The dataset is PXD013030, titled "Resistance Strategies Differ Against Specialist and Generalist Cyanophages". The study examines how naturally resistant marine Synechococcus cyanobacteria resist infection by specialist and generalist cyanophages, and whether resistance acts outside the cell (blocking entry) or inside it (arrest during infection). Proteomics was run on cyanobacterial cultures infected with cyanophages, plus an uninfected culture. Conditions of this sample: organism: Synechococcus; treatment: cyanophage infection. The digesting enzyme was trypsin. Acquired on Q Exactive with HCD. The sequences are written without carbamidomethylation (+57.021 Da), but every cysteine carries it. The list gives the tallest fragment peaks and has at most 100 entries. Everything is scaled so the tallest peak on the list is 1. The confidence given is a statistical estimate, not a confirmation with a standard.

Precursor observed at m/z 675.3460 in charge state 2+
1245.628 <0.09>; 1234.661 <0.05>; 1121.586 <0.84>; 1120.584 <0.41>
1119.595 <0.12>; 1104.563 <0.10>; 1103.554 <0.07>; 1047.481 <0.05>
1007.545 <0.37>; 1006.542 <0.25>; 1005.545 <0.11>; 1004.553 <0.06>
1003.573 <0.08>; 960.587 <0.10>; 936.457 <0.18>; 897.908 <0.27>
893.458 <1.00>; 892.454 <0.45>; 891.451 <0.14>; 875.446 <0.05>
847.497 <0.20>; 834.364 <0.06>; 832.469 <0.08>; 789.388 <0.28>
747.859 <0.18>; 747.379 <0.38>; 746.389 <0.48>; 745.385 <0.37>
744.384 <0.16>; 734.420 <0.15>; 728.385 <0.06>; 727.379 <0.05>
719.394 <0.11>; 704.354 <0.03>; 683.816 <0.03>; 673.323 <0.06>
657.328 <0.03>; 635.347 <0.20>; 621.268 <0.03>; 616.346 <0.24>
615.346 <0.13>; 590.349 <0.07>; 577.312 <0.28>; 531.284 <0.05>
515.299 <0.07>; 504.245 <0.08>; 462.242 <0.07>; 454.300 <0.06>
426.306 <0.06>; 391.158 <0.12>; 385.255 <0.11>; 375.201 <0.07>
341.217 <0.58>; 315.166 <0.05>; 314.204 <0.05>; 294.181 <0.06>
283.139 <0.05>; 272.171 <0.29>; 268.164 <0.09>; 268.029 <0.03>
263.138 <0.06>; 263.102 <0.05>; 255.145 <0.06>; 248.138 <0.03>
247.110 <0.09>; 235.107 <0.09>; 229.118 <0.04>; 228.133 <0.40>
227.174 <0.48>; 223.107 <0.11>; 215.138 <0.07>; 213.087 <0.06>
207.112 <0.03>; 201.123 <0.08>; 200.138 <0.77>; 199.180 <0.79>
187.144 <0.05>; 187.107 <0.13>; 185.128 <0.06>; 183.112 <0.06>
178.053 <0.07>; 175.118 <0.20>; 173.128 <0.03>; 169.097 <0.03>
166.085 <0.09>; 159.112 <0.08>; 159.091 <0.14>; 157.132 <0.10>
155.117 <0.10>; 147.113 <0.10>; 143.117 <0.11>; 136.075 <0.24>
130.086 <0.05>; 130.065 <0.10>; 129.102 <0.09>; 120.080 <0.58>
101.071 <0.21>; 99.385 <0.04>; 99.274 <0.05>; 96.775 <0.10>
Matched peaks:
- 147.113: y1
- 294.181: y2
- 577.312: y4
- 789.388: y6
- 936.457: y7
- 187.107: b2
- 129.102: y1-18
- 130.086: y1-17
- 1047.481: y8-17
- 169.097: b2-18
- 268.164: b3-18
- 159.112: a2
- 101.071: imm. Q
- 120.080: imm. F
- 159.091: imm. W
ID: VSVQFPDPWFK
ID confidence: 90%
Modifications: none; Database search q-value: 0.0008